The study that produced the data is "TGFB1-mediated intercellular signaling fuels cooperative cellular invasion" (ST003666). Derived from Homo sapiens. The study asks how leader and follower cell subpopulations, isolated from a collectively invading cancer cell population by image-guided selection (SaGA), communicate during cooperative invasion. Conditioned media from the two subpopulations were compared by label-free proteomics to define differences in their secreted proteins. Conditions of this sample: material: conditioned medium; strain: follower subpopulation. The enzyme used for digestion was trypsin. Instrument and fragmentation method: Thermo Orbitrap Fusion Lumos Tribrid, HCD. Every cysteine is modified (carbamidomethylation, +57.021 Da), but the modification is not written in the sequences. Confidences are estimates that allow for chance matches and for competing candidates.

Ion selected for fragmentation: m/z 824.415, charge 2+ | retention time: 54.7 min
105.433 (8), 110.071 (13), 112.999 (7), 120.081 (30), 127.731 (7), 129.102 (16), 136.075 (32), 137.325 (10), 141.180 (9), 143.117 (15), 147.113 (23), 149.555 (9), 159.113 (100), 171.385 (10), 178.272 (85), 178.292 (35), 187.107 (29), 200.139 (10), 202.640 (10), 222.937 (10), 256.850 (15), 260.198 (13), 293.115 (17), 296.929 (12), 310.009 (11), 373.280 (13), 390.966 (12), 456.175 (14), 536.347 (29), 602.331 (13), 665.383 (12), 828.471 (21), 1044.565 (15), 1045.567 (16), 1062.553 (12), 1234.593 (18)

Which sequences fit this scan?
1. SVGGLGDSFYEYLLK, fairly high

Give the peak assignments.
a_2: 159.113
imm Y: 136.075
imm F: 120.081
b_2: 187.107
y_4: 536.347
y_1: 147.113
y_10: 1234.593
int(YE): 293.115
y_1-H2O: 129.102
int(YEY): 456.175
y_3: 373.280
y_2: 260.198
y_5: 665.383
y_8: 1062.553

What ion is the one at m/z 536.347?
The peak at m/z 536.347 is assigned to y_4, which represents the last 4 residues (YLLK), charge 1+.

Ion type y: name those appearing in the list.
y1, y2, y3, y4, y5, y8 and y10.

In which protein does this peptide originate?
Mannosyl-oligosaccharide 1,2-alpha-mannosidase IA (MAN1A1, P33908), residues 407 to 421; it is shared, with other genes numbering 2.

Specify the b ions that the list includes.
b2.